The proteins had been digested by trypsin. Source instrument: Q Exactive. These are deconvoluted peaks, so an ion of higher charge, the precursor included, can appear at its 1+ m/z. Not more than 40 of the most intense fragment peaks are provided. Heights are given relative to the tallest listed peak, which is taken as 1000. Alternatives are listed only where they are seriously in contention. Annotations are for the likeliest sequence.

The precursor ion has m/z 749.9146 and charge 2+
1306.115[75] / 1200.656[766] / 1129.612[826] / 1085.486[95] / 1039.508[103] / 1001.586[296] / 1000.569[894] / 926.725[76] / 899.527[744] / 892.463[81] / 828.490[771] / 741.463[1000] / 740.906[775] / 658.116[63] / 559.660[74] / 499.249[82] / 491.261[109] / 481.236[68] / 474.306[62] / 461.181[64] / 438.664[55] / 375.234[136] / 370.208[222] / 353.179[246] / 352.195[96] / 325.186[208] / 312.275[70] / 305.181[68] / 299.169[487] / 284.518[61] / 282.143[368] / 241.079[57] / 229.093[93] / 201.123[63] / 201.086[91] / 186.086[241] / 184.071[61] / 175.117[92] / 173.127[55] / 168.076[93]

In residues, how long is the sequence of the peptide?
15 residues long.

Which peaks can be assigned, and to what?
175.12 y1 +R, 375.23 y3 +SL, 474.31 y4 +V, 741.46 y7 +PVA, 828.49 y8 +S, 899.53 y9 +A, 1000.57 y10 +T, 1129.61 y11 +E, 1200.66 y12 +A, 186.09 b2 +QG, 299.17 b3 +L, 370.21 b4 +A, 499.25 b5 +E, 168.08 b2-H2O, 282.14 b3-NH3, 352.20 b4-H2O, 353.18 b4-NH3, 481.24 b5-H2O, 740.91 precursor-H2O^2, 173.13 int SL-CO, 201.09 int AE, 201.12 int SL

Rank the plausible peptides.
QGLAETASPVAVSLR
Match confidence: 99%